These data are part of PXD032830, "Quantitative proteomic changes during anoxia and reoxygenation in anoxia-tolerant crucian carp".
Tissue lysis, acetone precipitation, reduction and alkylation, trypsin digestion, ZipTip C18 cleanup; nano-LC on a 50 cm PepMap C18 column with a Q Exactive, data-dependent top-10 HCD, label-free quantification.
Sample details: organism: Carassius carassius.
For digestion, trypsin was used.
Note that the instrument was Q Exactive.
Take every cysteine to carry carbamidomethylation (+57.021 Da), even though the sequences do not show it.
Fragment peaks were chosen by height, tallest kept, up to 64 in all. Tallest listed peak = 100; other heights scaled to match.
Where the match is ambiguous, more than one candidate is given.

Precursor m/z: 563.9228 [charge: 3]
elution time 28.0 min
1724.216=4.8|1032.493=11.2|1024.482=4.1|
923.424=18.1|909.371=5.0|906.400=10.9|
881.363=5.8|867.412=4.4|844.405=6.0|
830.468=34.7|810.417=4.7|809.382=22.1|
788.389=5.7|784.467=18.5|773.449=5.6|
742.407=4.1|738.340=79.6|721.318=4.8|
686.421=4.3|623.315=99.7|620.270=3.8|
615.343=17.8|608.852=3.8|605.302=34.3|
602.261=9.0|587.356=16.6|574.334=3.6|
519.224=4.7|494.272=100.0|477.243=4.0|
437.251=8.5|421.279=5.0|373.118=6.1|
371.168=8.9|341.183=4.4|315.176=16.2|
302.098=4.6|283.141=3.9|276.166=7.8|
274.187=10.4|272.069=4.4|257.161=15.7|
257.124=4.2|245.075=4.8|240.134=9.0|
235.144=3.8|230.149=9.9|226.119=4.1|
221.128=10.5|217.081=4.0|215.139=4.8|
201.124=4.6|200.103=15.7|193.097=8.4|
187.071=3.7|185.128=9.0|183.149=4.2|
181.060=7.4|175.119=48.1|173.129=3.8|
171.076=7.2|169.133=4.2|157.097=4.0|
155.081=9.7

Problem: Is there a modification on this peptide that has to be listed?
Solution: No reportable modification.

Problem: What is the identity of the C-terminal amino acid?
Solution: Arginine, symbol R.

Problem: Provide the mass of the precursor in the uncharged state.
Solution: A neutral mass of 1688.747 Da follows from (m/z − 1.00728) × 3.

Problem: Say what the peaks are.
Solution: [(175.119, "y1 +R"), (274.187, "y2 +V"), (437.251, "y3 +Y"), (494.272, "y4 +G"), (623.315, "y5 +E"), (738.340, "y6 +D"), (809.382, "y7 +A"), (923.424, "y8 +N"), (230.149, "b2 +TK"), (519.224, "b4 +EC"), (620.270, "b5 +T"), (257.161, "y2-NH3"), (477.243, "y4-NH3"), (605.302, "y5-H2O"), (721.318, "y6-NH3"), (906.400, "y8-NH3"), (341.183, "b3-H2O"), (602.261, "b5-H2O"), (187.071, "internal AD"), (217.081, "internal DE-CO"), (245.075, "internal DE"), (302.098, "internal DEG")]

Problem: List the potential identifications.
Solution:
  TKECTFNADEGYVR: 0.99

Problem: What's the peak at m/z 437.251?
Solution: m/z 437.251 is assigned as y3, that is, the last 3 residues (YVR), charge 1+.

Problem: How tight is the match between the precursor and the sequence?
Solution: The expected m/z is 563.9228, making the error +0.1 ppm.